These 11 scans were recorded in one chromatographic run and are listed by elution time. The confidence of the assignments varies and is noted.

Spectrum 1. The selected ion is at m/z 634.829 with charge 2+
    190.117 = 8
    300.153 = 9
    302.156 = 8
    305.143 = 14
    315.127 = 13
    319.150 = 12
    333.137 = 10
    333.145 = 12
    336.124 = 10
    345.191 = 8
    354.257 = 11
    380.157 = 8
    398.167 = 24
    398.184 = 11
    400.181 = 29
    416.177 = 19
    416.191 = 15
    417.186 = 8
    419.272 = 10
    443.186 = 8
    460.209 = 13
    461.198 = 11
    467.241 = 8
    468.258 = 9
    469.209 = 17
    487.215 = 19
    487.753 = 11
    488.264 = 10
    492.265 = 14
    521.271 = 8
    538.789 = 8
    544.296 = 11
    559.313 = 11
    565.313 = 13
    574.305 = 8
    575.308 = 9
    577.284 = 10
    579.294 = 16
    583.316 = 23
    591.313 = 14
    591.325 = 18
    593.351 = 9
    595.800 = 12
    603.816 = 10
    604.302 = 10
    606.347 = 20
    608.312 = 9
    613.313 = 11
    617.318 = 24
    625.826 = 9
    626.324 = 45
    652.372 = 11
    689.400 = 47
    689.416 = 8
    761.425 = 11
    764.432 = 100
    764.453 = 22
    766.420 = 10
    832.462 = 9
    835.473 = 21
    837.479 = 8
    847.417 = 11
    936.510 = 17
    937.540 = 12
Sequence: SSGTTAPKKTSFG
Match confidence: fairly confident
Peak assignments: y_7+ (764.432); y_8+ (835.473); y_9+ (936.510); y_12++ (591.313); b_4+ (333.137); y_5-H2O+ (521.271); y_11-H2O++ (538.789); b_4-H2O+ (315.127); b_5-H2O+ (416.177); b_6-H2O+ (487.215); p-H2O++ (625.826); p-NH3++ (626.324); int PKKTSF (689.400)

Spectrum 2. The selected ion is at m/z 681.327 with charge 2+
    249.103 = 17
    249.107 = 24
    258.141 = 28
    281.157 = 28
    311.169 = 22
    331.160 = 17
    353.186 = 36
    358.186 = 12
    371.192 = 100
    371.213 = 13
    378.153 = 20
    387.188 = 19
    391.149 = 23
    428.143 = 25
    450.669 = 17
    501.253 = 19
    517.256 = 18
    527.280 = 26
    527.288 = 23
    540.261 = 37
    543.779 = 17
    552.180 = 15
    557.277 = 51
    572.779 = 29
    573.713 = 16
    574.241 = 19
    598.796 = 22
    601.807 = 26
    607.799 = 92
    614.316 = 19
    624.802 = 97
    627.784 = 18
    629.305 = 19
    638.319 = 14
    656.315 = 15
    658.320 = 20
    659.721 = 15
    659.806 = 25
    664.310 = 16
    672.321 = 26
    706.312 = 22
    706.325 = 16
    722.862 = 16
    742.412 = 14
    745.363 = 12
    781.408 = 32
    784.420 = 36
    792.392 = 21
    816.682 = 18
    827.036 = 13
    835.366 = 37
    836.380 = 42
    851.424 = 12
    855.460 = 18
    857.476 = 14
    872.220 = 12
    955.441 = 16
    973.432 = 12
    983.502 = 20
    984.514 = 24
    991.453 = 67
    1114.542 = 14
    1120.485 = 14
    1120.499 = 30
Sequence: (+42.01)-AKEGVEKAEETE
Match confidence: confident
Peak assignments: y_2+ (249.107); y_3+ (378.153); y_6+ (706.325); y_7+ (835.366); y_9+ (991.453); y_10+ (1120.499); y_11++ (624.802); b_3+ (371.192); b_5+ (527.280); b_6+ (656.315); b_7+ (784.420); b_8+ (855.460); b_9+ (984.514); b_10++ (557.277); b_11++ (607.799); y_9-H2O+ (973.432); b_3-H2O+ (353.186); b_6-H2O+ (638.319); b_11-H2O++ (598.796); p-H2O++ (672.321)

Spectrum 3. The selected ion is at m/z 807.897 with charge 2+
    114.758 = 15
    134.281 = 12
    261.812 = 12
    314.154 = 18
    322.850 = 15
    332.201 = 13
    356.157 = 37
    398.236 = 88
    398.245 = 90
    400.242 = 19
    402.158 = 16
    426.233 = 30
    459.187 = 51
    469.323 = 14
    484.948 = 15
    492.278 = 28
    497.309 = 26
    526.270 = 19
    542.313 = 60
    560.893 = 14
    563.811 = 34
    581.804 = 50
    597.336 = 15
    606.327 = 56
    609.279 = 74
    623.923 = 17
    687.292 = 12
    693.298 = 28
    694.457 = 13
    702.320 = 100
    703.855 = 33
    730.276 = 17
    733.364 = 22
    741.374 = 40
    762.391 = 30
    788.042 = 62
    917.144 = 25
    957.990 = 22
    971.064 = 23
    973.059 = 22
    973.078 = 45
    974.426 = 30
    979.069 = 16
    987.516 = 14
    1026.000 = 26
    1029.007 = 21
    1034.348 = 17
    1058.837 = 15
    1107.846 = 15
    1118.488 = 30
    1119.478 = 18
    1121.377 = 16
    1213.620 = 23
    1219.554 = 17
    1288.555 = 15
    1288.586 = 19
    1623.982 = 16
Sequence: LVNAVGSGRSQSGPNGD
Match confidence: fairly confident
Peak assignments: y_4+ (402.158); y_5+ (459.187); y_10+ (974.426); y_12+ (1118.488); y_13++ (609.279); y_14+ (1288.586); b_4+ (398.236); b_5+ (497.309); b_13+ (1213.620); b_16++ (741.374); y_15-NH3++ (693.298); b_15-H2O++ (703.855); int SGPN (356.157)

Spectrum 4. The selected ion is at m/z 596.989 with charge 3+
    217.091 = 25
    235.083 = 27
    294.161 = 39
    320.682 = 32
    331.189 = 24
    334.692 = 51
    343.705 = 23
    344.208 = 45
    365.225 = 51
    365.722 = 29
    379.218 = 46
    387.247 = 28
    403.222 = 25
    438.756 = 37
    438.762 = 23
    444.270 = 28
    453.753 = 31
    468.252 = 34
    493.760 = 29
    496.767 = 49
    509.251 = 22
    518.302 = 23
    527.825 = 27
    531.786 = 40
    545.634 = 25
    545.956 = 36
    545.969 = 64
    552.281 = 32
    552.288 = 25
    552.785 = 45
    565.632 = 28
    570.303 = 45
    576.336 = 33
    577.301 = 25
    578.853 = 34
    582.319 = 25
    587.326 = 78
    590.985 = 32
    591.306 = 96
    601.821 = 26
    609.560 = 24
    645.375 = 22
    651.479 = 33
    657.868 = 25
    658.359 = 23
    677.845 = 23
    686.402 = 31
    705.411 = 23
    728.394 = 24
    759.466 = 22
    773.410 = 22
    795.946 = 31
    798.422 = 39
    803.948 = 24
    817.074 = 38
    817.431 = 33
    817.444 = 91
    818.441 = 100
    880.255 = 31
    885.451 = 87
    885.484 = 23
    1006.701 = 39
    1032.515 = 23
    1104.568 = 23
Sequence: RSGSAKVAFSAIRSTNH
Match confidence: confident
Peak assignments: y_7+ (798.422); y_8+ (885.451); y_9+ (1032.515); y_10++ (552.281); y_11++ (601.821); y_15++ (773.410); b_6+ (587.326); b_6++ (294.161); b_7+ (686.402); b_7++ (343.705); b_8++ (379.218); b_11++ (531.786); b_16++ (817.444); b_6-NH3+ (570.303); b_7-H2O++ (334.692); b_13-NH3++ (657.868); p-H2O+++ (590.985); p-NH3+++ (591.306)

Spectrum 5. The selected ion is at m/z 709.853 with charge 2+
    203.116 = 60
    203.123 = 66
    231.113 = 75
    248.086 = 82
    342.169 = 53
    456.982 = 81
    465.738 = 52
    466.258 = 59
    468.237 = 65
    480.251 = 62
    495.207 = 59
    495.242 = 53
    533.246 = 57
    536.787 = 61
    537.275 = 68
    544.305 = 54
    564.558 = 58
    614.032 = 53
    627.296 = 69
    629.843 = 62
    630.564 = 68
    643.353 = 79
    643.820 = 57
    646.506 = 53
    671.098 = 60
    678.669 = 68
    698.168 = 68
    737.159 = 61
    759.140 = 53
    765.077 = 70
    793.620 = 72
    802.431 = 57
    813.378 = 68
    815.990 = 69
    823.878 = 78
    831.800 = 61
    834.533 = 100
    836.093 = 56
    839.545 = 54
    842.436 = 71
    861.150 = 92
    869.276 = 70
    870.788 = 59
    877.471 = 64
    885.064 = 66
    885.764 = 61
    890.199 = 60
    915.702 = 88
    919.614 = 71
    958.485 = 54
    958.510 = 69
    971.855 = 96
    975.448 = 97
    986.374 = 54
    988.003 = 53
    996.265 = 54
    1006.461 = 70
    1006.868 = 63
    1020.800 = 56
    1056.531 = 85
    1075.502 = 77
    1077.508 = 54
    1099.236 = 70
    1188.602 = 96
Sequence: MVITDRIENVDN
Match confidence: fairly confident
Peak assignments: y_2+ (248.086); y_9+ (1075.502); y_10+ (1188.602); b_2+ (231.113); b_8+ (958.510); b_9++ (536.787); b_11++ (643.820); a_2+ (203.123)

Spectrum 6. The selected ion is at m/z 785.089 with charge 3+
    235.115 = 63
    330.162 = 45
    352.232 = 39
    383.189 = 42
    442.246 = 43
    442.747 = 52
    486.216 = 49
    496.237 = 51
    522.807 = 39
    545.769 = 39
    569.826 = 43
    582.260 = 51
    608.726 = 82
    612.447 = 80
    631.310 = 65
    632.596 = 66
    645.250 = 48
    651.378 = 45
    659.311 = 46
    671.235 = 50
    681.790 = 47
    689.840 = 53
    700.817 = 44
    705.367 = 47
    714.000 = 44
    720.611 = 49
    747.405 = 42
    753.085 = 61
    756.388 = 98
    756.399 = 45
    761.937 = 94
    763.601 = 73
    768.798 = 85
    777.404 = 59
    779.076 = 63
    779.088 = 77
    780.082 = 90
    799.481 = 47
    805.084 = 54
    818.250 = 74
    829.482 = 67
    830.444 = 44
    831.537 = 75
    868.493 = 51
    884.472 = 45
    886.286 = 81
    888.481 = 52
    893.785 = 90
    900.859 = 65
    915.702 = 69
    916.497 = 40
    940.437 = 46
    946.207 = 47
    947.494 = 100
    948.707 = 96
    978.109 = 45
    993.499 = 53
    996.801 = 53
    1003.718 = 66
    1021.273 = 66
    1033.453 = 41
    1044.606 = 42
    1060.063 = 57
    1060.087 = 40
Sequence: PHSYPALSAEQKKELSDIALR
Match confidence: tentative
Peak assignments: y_8+ (916.497); y_9+ (1044.606); y_9++ (522.807); y_19++ (1060.063); b_2+ (235.115); b_5+ (582.260); p-H2O+++ (779.088)

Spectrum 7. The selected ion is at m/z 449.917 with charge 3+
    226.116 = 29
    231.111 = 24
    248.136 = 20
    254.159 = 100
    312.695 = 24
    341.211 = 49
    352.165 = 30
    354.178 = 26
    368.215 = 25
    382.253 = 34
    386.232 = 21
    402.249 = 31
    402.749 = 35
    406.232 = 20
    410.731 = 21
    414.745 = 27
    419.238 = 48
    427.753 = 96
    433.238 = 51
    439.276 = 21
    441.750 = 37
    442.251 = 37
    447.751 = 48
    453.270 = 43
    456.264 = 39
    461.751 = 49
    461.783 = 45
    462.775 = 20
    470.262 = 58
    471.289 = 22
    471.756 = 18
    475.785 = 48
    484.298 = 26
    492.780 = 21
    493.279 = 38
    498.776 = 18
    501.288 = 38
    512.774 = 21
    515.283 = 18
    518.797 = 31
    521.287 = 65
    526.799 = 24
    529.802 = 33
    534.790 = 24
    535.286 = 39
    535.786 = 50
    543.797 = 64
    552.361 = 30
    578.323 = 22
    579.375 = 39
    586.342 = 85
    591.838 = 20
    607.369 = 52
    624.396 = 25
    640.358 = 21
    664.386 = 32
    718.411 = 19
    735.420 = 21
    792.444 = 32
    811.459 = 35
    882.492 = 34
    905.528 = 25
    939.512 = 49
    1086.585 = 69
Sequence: RPKPQQFFGLM-(-0.98)
Match confidence: confident
Peak assignments: b_2+ (254.159); b_3+ (382.253); b_5+ (607.369); b_6+ (735.420); b_6++ (368.215); b_7+ (882.492); b_7++ (441.750); b_8++ (515.283); b_9+ (1086.585); b_9++ (543.797); b_6-NH3+ (718.411); b_7-NH3++ (433.238); b_9-H2O++ (534.790); b_9-NH3++ (535.286); a_5+ (579.375); int FFG (352.165); int PQQ (354.178); b_7++ M+1 (442.251); b_9-NH3++ M+1 (535.786)

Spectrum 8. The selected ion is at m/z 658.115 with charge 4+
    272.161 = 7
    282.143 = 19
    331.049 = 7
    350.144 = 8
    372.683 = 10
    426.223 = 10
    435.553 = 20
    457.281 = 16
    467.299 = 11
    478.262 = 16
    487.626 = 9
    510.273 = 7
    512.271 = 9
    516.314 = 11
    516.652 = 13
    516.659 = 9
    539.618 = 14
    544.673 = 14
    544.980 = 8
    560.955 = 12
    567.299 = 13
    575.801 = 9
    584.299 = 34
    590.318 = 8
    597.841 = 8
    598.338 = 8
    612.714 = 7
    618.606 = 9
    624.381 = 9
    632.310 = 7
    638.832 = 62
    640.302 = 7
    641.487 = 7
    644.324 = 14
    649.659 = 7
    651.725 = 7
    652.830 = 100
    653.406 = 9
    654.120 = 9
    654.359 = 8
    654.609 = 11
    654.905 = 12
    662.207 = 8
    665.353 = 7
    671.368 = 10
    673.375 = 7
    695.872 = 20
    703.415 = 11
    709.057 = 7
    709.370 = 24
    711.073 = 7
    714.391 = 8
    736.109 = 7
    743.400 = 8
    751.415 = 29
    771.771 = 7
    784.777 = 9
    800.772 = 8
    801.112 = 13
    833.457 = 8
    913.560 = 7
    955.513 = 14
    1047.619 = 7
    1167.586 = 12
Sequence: GSHGARLLYPDHIPTTPLQKMLLA
Match confidence: fairly confident
Peak assignments: y_6+ (703.415); y_8+ (913.560); y_8++ (457.281); b_9+ (955.513); b_9++ (478.262); b_11+ (1167.586); b_11++ (584.299); b_12++ (652.830); b_12+++ (435.553); b_13++ (709.370); y_11-H2O++ (597.841); y_11-NH3++ (598.338); b_12-NH3++ (644.324); int PDH (350.144); int PLQK (467.299)

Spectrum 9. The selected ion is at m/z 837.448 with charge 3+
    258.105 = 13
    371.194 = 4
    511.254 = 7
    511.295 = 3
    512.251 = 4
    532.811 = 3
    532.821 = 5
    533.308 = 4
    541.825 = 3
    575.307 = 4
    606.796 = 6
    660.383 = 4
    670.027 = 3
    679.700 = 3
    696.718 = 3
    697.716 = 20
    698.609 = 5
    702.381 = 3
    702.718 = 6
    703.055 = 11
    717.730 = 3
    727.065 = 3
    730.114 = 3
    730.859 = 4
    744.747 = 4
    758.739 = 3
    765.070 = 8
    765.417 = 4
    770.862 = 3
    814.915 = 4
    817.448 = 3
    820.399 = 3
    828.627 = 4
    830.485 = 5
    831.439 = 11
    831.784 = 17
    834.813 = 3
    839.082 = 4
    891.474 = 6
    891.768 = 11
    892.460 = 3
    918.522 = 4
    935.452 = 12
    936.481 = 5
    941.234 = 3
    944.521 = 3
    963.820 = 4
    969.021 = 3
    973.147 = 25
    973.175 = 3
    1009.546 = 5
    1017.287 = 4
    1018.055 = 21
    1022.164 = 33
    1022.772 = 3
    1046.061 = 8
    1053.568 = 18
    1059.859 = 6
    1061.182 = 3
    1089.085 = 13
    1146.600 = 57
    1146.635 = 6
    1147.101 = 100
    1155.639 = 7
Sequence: NSPLVSRLTLYDIAHTPGVAADLS
Match confidence: fairly confident
Peak assignments: y_6+ (575.307); b_5+ (511.295); b_16++ (891.474); b_19++ (1018.055); b_20++ (1053.568); b_21++ (1089.085); b_22++ (1146.600); b_10-NH3++ (532.811); b_19-NH3++ (1009.546); p-H2O+++ (831.439); p-NH3+++ (831.784); int AAD (258.105); int AADL (371.194); b_10-NH3++ M+1 (533.308); b_22++ M+1 (1147.101)

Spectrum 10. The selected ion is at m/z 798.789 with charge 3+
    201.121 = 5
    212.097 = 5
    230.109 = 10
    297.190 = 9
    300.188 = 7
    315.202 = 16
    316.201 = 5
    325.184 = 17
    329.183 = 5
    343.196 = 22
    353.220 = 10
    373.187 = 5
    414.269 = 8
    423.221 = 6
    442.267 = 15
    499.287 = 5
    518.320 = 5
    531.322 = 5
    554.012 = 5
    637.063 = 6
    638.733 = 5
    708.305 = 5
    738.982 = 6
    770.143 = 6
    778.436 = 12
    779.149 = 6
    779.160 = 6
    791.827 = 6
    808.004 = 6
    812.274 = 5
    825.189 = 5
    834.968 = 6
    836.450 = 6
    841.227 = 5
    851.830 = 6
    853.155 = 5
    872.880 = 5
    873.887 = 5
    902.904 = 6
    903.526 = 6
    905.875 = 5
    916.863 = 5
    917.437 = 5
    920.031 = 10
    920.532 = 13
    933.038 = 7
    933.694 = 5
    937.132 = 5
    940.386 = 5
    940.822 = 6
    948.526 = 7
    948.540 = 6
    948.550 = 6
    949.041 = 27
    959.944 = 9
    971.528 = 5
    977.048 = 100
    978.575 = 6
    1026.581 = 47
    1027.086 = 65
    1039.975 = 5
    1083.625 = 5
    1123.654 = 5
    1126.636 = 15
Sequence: AASLVGGGLIALRLPETREQVLM
Match confidence: fairly confident
Peak assignments: y_13++ (778.436); y_14++ (834.968); y_16++ (920.031); y_17++ (948.540); y_18++ (977.048); y_19++ (1026.581); y_21++ (1126.636); b_4+ (343.196); b_5+ (442.267); b_6+ (499.287); b_4-H2O+ (325.184); a_4+ (315.202); a_5+ (414.269); y_16++ M+1 (920.532); y_19++ M+1 (1027.086)

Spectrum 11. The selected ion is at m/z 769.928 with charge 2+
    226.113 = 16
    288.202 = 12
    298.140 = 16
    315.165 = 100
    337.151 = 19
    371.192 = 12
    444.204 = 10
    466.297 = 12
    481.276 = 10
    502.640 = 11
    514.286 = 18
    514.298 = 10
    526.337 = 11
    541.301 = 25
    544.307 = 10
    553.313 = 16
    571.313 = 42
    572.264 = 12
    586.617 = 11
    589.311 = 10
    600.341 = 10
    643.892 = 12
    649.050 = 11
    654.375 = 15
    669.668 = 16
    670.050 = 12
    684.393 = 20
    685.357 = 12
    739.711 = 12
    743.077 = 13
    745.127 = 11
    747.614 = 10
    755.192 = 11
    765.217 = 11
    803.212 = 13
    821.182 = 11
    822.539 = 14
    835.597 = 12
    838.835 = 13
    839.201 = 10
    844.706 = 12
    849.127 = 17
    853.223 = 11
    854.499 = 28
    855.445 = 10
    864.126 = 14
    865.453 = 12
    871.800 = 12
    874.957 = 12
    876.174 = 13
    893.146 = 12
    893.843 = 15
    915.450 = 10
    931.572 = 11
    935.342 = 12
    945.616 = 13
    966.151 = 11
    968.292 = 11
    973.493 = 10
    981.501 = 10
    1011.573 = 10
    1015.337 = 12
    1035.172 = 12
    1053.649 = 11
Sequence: GIAESLLGLLQEPQA
Match confidence: confident
Peak assignments: y_3+ (315.165); y_4+ (444.204); y_5+ (572.264); y_6+ (685.357); y_8+ (855.445); b_4+ (371.192); b_6+ (571.313); b_7+ (684.393); b_9+ (854.499); y_3-NH3+ (298.140)

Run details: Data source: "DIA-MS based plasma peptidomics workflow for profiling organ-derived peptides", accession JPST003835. The biological material was derived from Mus musculus. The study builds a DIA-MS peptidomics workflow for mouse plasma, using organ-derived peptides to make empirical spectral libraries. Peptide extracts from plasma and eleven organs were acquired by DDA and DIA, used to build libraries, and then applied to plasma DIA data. Conditions of this sample: material: cerebellum; extract: endogenous peptide extract. Protease: none. The mass spectrometer was timsTOF HT.